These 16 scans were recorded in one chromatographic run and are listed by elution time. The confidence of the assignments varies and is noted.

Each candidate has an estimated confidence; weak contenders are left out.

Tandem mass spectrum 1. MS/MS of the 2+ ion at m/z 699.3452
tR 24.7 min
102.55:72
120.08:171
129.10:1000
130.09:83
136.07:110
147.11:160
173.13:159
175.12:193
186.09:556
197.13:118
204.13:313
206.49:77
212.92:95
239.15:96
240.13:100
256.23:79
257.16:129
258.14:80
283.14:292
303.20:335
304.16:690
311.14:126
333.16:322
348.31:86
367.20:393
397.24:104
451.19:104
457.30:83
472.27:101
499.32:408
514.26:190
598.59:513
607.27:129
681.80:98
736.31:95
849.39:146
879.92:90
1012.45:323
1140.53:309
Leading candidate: KQQYLESTDER selected as M+1
Certainty: 99%
Labelled peaks:
136.07 → immonium Y
175.12 → y_1
239.15 → b_2-H2O
240.13 → b_2-NH3
257.16 → b_2
304.16 → y_2
607.27 → y_5
736.31 → y_6
849.39 → y_7
1012.45 → y_8
1140.53 → y_9

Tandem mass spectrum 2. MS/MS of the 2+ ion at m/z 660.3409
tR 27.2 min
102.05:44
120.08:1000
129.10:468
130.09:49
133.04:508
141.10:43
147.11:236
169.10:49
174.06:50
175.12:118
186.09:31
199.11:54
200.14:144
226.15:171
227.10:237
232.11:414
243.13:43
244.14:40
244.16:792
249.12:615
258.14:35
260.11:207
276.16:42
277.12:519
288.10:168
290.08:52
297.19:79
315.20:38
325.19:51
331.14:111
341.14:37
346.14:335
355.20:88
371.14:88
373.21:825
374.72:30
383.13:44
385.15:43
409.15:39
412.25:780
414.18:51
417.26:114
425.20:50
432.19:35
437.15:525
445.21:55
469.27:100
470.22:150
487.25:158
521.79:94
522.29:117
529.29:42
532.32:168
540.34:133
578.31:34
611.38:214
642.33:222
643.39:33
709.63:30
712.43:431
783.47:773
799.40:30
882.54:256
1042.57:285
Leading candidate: FEC(cam)VATAKPAPK selected as M+1
Certainty: 90%
Protein match: NCAM (MEDL_9544, A0A8S3QLI7); Residues: 223-234
Labelled peaks:
102.05 → immonium E
120.08 → immonium F
129.10 → y_1-H2O
130.09 → y_1-NH3
133.04 → immonium C(cam)
141.10 → PA-CO internal
147.11 → y_1
169.10 → PA internal
200.14 → AK internal
226.15 → y_2-H2O
232.11 → C(cam)V-CO internal
244.16 → y_2
249.12 → a_2
260.11 → C(cam)V internal
277.12 → b_2
290.08 → EC(cam) internal
297.19 → y_3-H2O
315.20 → y_3
331.14 → C(cam)VA internal
409.15 → a_3
412.25 → y_4
432.19 → C(cam)VAT internal
437.15 → b_3
521.79 → y_10++
522.29 → y_10++ M+1
540.34 → y_5
611.38 → y_6
712.43 → y_7
783.47 → y_8
882.54 → y_9
1042.57 → y_10

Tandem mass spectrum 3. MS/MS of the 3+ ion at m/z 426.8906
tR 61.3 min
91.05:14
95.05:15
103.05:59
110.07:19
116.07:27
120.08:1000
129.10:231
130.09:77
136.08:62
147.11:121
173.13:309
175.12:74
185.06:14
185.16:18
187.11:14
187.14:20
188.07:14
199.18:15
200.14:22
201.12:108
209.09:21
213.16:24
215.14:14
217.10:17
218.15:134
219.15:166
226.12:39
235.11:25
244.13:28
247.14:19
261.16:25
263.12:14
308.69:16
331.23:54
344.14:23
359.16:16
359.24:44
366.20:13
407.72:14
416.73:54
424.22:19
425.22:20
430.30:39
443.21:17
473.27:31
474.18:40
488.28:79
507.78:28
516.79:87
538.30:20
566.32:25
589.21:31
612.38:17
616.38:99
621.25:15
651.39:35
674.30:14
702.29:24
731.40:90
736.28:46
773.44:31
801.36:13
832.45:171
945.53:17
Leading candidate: FN(deam)DKDDIVIAK
Certainty: 95%
Protein match: Protein disulfide-isomerase (MEDL_49254, A0A8S3TYR7); Residues: 410-420
Labelled peaks:
120.08 → immonium F
129.10 → y_1-H2O
130.09 → y_1-NH3
147.11 → y_1
185.16 → IV-CO internal
200.14 → y_2-H2O
201.12 → y_2-NH3
213.16 → IV internal
218.15 → y_2
235.11 → a_2
244.13 → DK internal
331.23 → y_3
344.14 → DDI internal
359.16 → N(deam)DK internal
430.30 → y_4
443.21 → DDIV internal
474.18 → N(deam)DKD internal
621.25 → b_5
736.28 → b_6
773.44 → y_7

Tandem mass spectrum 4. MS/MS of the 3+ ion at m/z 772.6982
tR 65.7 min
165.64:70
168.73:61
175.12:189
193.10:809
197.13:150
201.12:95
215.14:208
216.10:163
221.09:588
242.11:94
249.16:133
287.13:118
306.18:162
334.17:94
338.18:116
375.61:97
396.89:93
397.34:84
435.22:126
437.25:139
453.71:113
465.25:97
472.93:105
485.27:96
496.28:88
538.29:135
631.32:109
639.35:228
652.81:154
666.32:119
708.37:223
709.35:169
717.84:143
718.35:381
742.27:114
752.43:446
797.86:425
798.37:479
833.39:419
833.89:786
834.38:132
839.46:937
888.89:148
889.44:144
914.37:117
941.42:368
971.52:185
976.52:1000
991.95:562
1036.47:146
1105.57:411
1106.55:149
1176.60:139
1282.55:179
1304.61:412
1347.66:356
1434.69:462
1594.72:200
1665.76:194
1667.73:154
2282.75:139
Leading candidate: GYITSQAC(cam)SGNAEHSLTTVYR selected as M+1
Certainty: 55%
Alternative assignments: GYITSQ(deam)AC(cam)SGNAEHSLTTVYR 40%
Labelled peaks (first sequence):
175.12 → y_1
193.10 → a_2
197.13 → IT-H2O internal
201.12 → SL internal
215.14 → IT internal
216.10 → SQ internal
221.09 → b_2
287.13 → SQA internal
306.18 → a_3
334.17 → b_3
338.18 → y_2
435.22 → b_4
437.25 → y_3
538.29 → y_4
639.35 → y_5
709.35 → y_13-NH3++
717.84 → y_13++
718.35 → y_13++ M+1
752.43 → y_6
797.86 → y_14++
798.37 → y_14++ M+1
833.39 → y_15++
833.89 → y_15++ M+1
839.46 → y_7
888.89 → y_16-NH3++
976.52 → y_8
1105.57 → y_9
1176.60 → y_10
1347.66 → y_12
1434.69 → y_13
1594.72 → y_14
1665.76 → y_15

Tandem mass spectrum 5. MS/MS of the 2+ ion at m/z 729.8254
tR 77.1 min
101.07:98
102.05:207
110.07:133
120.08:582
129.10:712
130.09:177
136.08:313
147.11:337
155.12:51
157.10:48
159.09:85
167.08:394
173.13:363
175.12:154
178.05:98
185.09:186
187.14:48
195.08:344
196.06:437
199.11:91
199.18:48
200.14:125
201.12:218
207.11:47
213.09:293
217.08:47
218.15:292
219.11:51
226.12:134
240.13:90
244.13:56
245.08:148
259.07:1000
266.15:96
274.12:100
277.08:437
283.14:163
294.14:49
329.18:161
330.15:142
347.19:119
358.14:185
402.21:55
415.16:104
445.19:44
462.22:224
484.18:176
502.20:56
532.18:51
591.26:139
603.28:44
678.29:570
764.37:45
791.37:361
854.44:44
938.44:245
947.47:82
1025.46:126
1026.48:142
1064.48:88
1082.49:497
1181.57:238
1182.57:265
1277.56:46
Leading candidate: EM(ox)VGSFLSEDEAK selected as M+1
Certainty: 99%
Protein match: CYC1 (MEDL_29731, A0A8S3S9P6); Residues: 114-126
Labelled peaks:
102.05 → a_1
120.08 → immonium F
129.10 → y_1-H2O
130.09 → y_1-NH3
147.11 → y_1
157.10 → VG internal
200.14 → y_2-H2O
201.12 → y_2-NH3
213.09 → b_2-CH4SO
217.08 → SE internal
218.15 → y_2
226.12 → VGS-H2O internal
244.13 → VGS internal
245.08 → ED internal
259.07 → b_2-H2O
277.08 → b_2
329.18 → y_3-H2O
347.19 → y_3
358.14 → b_3-H2O
415.16 → b_4-H2O
445.19 → y_4-NH3
462.22 → y_4
502.20 → b_5-H2O
591.26 → y_5
603.28 → b_6-CH4SO
678.29 → y_6
791.37 → y_7
938.44 → y_8
1064.48 → y_10-H2O
1082.49 → y_10
1181.57 → y_11
1182.57 → y_11 M+1

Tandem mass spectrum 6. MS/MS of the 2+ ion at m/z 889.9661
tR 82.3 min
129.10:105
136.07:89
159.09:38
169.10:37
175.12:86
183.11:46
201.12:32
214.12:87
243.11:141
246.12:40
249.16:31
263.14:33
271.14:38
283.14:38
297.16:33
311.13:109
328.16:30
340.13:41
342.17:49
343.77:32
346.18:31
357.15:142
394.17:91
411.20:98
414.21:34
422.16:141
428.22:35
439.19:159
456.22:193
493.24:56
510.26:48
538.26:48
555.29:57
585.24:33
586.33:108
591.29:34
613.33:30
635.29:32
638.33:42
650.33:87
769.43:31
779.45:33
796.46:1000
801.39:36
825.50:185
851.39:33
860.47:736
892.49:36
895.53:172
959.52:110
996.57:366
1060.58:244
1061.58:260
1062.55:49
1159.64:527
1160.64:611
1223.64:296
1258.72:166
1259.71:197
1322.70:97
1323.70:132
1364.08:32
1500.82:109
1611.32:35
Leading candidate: VNGGQVYTVPLGGM(ox)LTR selected as M+1
Certainty: 99%
Labelled peaks:
136.07 → immonium Y
175.12 → y_1
214.12 → b_2
243.11 → GGQ internal
271.14 → b_3
311.13 → b_4-NH3
328.16 → b_4
342.17 → GGQV internal
357.15 → NGGQ internal
428.22 → a_5
439.19 → b_5-NH3
456.22 → b_5
538.26 → b_6-NH3
555.29 → b_6
586.33 → y_6-CH4SO
650.33 → y_6
796.46 → y_8-CH4SO
801.39 → b_8-H2O
860.47 → y_8
895.53 → y_9-CH4SO
959.52 → y_9
996.57 → y_10-CH4SO
1060.58 → y_10
1061.58 → y_10 M+1
1159.64 → y_11-CH4SO
1160.64 → y_11-CH4SO M+1
1223.64 → y_11
1258.72 → y_12-CH4SO
1259.71 → y_12-CH4SO M+1
1322.70 → y_12
1323.70 → y_12 M+1

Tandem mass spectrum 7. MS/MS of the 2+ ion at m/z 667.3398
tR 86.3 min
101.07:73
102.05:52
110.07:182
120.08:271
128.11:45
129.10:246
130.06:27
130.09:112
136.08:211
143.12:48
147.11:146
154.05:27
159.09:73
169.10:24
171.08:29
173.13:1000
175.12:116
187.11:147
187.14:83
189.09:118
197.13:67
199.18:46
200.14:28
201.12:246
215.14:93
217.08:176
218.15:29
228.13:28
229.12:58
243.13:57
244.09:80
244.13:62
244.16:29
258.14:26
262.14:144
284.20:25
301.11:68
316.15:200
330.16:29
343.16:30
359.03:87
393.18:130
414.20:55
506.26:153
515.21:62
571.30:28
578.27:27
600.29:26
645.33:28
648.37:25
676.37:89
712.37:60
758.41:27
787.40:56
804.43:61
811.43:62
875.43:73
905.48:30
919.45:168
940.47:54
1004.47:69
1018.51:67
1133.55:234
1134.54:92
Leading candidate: SIDVDQGIIMDK
Certainty: 99%
Protein match: Uncharacterized protein (MEDL_51380, A0A8S3UDI1); Residues: 708-719; Peptide ends: one end was not made by the enzyme
Labelled peaks:
101.07 → immonium Q
129.10 → y_1-H2O
130.09 → y_1-NH3
147.11 → y_1
173.13 → a_2
201.12 → b_2
229.12 → ID internal
244.09 → DQ internal
244.13 → y_2-H2O
262.14 → y_2
284.20 → GII internal
301.11 → DQG internal
316.15 → b_3
343.16 → VDQ internal
393.18 → y_3
414.20 → DQGI internal
506.26 → y_4
676.37 → y_6
787.40 → y_7-NH3
804.43 → y_7
919.45 → y_8
1133.55 → y_10

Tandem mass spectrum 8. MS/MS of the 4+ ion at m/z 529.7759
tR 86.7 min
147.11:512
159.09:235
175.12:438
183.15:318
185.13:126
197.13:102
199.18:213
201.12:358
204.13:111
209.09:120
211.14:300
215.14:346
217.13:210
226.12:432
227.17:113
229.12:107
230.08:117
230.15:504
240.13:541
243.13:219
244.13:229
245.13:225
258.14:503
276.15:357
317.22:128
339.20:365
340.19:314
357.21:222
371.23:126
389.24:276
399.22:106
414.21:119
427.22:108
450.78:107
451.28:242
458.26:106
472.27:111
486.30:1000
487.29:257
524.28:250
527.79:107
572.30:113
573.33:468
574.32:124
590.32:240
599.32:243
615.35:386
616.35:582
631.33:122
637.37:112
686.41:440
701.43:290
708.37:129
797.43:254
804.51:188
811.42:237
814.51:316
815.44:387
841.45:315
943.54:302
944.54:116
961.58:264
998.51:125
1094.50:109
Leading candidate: DKLESQNDLEKELSPLEK selected as M+1
Certainty: 85%
Alternative assignments: DKLESQN(deam)DLEKELSPLEK 10%
Protein match: TOM70 (MEDL_47691, A0A8S3TN41); Residues: 17-34
Labelled peaks (first sequence):
147.11 → y_1
226.12 → b_2-H2O
244.13 → b_2
258.14 → y_2-H2O
276.15 → y_2
339.20 → b_3-H2O
340.19 → b_3-NH3
357.21 → b_3
371.23 → y_3-H2O
389.24 → y_3
399.22 → y_7-H2O++
427.22 → ELSP internal
458.26 → KLES internal
472.27 → y_8++
486.30 → y_4
527.79 → y_9-H2O++
573.33 → y_5
686.41 → y_6
797.43 → y_7-H2O
815.44 → y_7
943.54 → y_8

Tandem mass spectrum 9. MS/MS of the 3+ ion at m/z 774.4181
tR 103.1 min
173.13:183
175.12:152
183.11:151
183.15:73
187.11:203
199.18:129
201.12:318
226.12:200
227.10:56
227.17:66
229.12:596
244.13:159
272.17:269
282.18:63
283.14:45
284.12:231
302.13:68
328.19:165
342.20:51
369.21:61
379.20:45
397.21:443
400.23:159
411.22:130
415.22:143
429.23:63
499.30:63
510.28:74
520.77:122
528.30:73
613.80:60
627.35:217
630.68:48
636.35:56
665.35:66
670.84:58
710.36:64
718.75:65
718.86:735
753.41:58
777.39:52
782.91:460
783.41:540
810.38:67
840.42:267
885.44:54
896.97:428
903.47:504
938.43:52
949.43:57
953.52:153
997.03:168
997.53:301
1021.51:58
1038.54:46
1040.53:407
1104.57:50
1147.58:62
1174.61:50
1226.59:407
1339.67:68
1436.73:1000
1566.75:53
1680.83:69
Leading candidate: LDVSILDKPLGEHEFQVQPR selected as M+1
Certainty: 99%
Protein match: B30.2/SPRY domain-containing protein (MEDL_60654, A0A8S3UXC0); Residues: 240-259
Labelled peaks:
175.12 → y_1
187.11 → VS internal
199.18 → IL-CO internal
201.12 → a_2
226.12 → QP internal
227.17 → IL internal
229.12 → b_2
244.13 → DK internal
272.17 → y_2
284.12 → DVS-H2O internal
302.13 → DVS internal
328.19 → b_3
342.20 → ILD internal
379.20 → y_6-NH3++
397.21 → b_4-H2O
400.23 → y_3
415.22 → b_4
429.23 → SILD internal
499.30 → y_4
510.28 → b_5-H2O
520.77 → y_8++
528.30 → b_5
613.80 → y_10++
627.35 → y_5
710.36 → y_12-NH3++
718.86 → y_12++
782.91 → y_13++
783.41 → y_13++ M+1
840.42 → y_14++
896.97 → y_15++
903.47 → y_7
953.52 → y_16++
997.03 → y_17++
997.53 → y_17++ M+1
1040.53 → y_8
1226.59 → y_10
1339.67 → y_11
1436.73 → y_12

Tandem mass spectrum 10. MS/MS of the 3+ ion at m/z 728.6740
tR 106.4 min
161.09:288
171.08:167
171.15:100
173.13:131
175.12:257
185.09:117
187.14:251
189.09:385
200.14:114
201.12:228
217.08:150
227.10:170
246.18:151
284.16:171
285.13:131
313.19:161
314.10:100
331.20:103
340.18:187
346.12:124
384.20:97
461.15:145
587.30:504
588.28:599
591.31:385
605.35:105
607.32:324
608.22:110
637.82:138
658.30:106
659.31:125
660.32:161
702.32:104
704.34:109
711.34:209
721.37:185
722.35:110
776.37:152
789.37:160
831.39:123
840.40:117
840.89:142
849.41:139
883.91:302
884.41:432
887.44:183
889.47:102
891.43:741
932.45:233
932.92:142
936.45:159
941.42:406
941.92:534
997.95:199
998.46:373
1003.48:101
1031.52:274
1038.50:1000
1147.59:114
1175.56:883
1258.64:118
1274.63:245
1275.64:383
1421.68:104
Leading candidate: STLDSEEFVHFYHSVTER selected as M+1
Certainty: 99%
Labelled peaks:
161.09 → a_2
171.08 → b_2-H2O
173.13 → VT-CO internal
175.12 → y_1
189.09 → b_2
201.12 → VT internal
217.08 → SE internal
284.16 → b_3-H2O
285.13 → HF internal
346.12 → SEE internal
384.20 → FVH internal
461.15 → DSEE internal
588.28 → y_9++
591.31 → y_5
637.82 → y_10++
711.34 → y_11++
831.39 → y_13-H2O++
840.40 → y_13++
883.91 → y_14++
884.41 → y_14++ M+1
891.43 → y_7
932.92 → y_15-NH3++
941.42 → y_15++
941.92 → y_15++ M+1
997.95 → y_16++
998.46 → y_16++ M+1
1038.50 → y_8
1175.56 → y_9
1274.63 → y_10
1421.68 → y_11

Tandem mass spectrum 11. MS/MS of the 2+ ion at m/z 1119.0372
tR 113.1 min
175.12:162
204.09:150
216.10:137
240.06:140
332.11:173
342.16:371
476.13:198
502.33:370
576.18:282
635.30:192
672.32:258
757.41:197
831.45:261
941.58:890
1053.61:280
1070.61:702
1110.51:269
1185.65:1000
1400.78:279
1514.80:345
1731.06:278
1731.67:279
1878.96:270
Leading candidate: TDDDEFNTLDEPVKDTILR selected as M+1
Certainty: 75%
Alternative assignments: TDDDEFN(deam)TLDEPVKDTILR 15%
Protein match: Protein YIPF (MEDL_39269, A0A8S3SXK8); Residues: 28-46
Labelled peaks (first sequence):
175.12 → y_1
216.10 → NT internal
332.11 → b_3
502.33 → y_4
576.18 → b_5
757.41 → y_13++
941.58 → y_8
1053.61 → y_9-NH3
1070.61 → y_9
1185.65 → y_10

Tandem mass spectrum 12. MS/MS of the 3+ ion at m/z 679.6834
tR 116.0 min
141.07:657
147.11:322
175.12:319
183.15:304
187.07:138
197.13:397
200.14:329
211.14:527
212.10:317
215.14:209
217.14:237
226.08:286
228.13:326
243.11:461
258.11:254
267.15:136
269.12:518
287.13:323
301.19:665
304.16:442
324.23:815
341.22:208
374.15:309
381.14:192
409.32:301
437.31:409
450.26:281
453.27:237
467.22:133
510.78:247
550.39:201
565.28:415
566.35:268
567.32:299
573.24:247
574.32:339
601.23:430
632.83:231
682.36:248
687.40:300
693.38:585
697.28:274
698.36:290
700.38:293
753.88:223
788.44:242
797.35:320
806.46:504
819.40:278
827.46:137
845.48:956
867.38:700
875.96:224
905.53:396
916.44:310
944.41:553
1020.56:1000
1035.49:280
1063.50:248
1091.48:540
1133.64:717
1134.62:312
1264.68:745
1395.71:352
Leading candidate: YGENHPVFFVGTLENALK selected as M+2
Certainty: 99%
Protein match: FAF1 (MEDL_24155, A0A8S3RP21); Residues: 374-391
Labelled peaks:
147.11 → y_1
573.24 → a_5
574.32 → y_5
601.23 → b_5
687.40 → y_6
788.44 → y_7
797.35 → b_7
827.46 → y_8-H2O
845.48 → y_8
944.41 → b_8
1063.50 → a_9
1091.48 → b_9

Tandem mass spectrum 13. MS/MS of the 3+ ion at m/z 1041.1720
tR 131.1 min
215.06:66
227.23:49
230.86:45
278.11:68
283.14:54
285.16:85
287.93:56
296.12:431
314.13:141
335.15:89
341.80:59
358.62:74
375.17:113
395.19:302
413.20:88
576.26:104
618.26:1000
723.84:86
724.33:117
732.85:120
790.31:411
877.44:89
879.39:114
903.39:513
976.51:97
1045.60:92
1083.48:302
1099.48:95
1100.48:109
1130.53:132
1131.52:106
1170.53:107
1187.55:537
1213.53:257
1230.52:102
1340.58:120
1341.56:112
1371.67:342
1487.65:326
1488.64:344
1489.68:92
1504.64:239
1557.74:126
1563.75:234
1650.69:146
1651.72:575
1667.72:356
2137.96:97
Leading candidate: LLSSPHQNVC(cam)EQAVWALGNIIGDGPEC(cam)R selected as M+1
Certainty: 90%
Protein match: Importin subunit alpha (MEDL_68269, A0A8S3VH45); Residues: 164-191
Labelled peaks:
285.16 → LGN internal
335.15 → y_2
618.26 → y_5
723.84 → b_13-H2O++
724.33 → b_13-NH3++
732.85 → b_13++
790.31 → y_7
877.44 → b_8
903.39 → y_8
976.51 → b_9
1130.53 → y_10
1170.53 → y_11-NH3
1187.55 → y_11
1371.67 → y_13
1557.74 → y_14
1563.75 → b_14

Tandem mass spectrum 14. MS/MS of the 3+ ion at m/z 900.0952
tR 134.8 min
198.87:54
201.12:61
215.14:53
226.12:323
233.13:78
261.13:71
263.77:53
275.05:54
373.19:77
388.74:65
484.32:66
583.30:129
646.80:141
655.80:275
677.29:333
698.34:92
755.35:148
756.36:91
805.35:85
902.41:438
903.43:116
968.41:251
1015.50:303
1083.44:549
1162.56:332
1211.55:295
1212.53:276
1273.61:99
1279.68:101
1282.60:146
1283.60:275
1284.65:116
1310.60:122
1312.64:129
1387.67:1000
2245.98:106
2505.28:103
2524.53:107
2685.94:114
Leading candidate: RFEEDQYDKVPQFIFGDFNFR selected as M+1
Certainty: 99%
Protein match: inositol-polyphosphate 5-phosphatase (MEDL_15374, A0A8S3QWF1); Residues: 265-285
Labelled peaks:
226.12 → PQ internal
373.19 → PQF internal
583.30 → y_4
646.80 → b_10-H2O++
655.80 → b_10++
677.29 → b_5
698.34 → y_5
755.35 → y_6
805.35 → b_6
902.41 → y_7
968.41 → b_7
1015.50 → y_8
1083.44 → b_8
1162.56 → y_9
1211.55 → b_9
1273.61 → y_10-NH3
1282.60 → a_10
1283.60 → a_10 M+1
1310.60 → b_10
1387.67 → y_11

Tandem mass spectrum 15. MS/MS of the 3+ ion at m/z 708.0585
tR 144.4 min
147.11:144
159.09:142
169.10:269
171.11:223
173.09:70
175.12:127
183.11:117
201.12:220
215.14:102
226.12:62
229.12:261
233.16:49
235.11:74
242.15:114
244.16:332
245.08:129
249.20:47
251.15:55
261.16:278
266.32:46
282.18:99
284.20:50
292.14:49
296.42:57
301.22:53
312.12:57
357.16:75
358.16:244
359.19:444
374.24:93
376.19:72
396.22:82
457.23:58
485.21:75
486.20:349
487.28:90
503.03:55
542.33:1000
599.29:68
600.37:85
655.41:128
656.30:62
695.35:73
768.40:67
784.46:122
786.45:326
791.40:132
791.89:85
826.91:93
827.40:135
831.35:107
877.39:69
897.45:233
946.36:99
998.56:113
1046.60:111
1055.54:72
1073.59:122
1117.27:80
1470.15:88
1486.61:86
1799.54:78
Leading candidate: AVLQPMQEILDVEIPAINK selected as M+1
Certainty: 99%
Labelled peaks:
147.11 → y_1
171.11 → b_2
261.16 → y_2
282.18 → IPA internal
284.20 → b_3
357.16 → QPM internal
374.24 → y_3
457.23 → LDVE internal
485.21 → QPMQ internal
486.20 → PMQE internal
542.33 → y_5
599.29 → PMQEI internal
655.41 → y_6
768.40 → b_7
784.46 → y_7
897.45 → b_8
998.56 → y_9

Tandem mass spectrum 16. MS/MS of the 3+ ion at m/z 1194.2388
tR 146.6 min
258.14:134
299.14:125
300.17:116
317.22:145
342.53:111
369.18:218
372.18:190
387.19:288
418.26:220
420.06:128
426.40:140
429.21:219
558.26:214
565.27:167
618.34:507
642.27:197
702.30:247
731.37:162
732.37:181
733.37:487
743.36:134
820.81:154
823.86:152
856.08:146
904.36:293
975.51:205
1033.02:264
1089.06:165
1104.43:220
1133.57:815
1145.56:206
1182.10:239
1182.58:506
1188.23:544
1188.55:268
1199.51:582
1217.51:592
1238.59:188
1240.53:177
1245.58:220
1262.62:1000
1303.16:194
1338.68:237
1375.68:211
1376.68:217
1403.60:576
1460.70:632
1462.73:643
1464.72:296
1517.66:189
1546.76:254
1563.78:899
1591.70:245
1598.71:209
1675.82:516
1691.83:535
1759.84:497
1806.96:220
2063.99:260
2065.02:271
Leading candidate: EKETGDEDAELWIEEIQTSIESANKDAETGLK selected as M+2
Certainty: 65%
Alternative assignments: EKETGDEDAELWIEEIQ(deam)TSIESANKDAETGLK selected as M+1 35%
Protein match: Ras GTPase-activating-like protein IQGAP1,Ras GTPase-activating-like protein IQGAP3,Ras GTPase-activating-like protein IQGAP2 (MEDL_30399, A0A8S3S8P5); Residues: 400-431
Labelled peaks (first sequence):
258.14 → b_2
300.17 → LW internal
317.22 → y_3
369.18 → b_3-H2O
372.18 → IEE internal
387.19 → b_3
418.26 → y_4
429.21 → ELW internal
558.26 → WIEE internal
618.34 → y_6
642.27 → b_6-H2O
702.30 → b_12++
733.37 → y_7
904.36 → b_8
975.51 → y_9
1104.43 → b_10
1133.57 → y_11
1199.51 → b_11-H2O
1217.51 → b_11
1245.58 → y_12-NH3
1262.62 → y_12
1403.60 → b_12
1462.73 → y_14
1546.76 → y_15-NH3
1563.78 → y_15
1691.83 → y_16

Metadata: Organism(s): Mytilus edulis. Protein cleavage by trypsin. Instrument: Q Exactive.